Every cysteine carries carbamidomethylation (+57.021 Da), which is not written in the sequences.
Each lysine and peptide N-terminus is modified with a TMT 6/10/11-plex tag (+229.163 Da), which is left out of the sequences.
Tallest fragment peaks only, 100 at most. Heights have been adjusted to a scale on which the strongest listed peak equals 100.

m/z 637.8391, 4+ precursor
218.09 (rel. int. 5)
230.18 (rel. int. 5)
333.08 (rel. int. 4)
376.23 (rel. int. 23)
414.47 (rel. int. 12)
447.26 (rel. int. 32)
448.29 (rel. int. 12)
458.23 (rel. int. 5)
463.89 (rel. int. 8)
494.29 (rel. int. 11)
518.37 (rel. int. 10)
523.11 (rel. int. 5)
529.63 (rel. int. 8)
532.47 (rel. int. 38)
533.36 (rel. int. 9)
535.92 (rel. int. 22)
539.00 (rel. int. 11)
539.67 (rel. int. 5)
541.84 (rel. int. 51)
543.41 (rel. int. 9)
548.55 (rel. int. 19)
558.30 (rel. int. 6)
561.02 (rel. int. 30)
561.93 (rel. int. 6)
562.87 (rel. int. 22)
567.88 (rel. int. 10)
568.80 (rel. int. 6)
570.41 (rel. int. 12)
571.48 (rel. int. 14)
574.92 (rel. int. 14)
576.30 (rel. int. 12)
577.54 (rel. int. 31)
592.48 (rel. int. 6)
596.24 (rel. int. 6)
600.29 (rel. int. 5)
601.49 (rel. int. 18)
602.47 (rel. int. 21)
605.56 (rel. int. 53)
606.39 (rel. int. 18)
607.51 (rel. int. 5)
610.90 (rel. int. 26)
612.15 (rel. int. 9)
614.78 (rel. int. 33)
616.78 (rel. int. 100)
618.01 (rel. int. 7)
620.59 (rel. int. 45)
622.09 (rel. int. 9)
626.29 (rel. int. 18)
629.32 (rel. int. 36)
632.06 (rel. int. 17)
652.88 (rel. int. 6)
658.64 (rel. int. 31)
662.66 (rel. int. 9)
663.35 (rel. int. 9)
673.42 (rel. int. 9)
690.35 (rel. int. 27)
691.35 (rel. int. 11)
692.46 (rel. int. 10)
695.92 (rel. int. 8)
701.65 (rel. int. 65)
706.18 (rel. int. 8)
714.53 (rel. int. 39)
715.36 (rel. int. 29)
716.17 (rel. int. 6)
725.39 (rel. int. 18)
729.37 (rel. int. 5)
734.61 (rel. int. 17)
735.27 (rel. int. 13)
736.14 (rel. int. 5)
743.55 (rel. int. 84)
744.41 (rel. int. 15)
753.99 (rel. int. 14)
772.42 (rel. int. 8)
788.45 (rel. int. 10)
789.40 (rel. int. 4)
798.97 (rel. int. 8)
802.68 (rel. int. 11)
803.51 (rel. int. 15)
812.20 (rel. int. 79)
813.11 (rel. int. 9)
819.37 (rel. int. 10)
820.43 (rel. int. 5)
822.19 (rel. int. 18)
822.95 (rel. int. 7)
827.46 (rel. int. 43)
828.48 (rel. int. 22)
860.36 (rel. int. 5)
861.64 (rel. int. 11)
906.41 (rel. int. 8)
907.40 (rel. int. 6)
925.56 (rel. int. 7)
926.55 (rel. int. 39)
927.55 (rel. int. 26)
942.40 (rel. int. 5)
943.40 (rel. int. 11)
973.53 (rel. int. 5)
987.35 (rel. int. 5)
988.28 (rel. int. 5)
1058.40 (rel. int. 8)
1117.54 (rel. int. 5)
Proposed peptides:
- LSNGLLVHGPQCHSENEAK | 0.99
Monoisotopic mass: 2547.3270 Da
Precursor error: +0.1 ppm
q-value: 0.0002
Protein's organism: Homo sapiens
Neutral mass: 2547.327 Da
Fragment ions:
376.23,y1
447.26,y2
448.29,y2 13C
532.47,b8++
541.84,y12+++
558.30,y3-H2O
561.02,b9++
574.92,y13+++
576.30,y3
577.54,b14+++
600.29,b10-H2O++
602.47,y8++
620.59,b15+++
658.64,b16+++
673.42,b11++ or y4-NH3
690.35,y4
691.35,y4 13C
701.65,b17+++
714.53,b5 or y10++
743.55,y11++
812.20,y12++
819.37,y5
820.43,y5 13C
822.19,b13++
827.46,b6
828.48,b6 13C
861.64,y13++
906.41,y6
926.55,b7
927.55,b7 13C

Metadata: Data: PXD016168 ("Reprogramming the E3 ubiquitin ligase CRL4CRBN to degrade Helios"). Organism of origin: Homo sapiens. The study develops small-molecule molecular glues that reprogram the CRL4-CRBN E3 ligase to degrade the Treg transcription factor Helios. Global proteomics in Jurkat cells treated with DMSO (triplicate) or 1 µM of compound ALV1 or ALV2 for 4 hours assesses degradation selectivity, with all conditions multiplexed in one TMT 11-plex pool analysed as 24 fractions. enzyme=trypsin. The peptide ions were fragmented by CID; the mass spectrometer was Orbitrap Fusion Lumos. Fragments were measured at unit resolution, so match them within 0.5 m/z.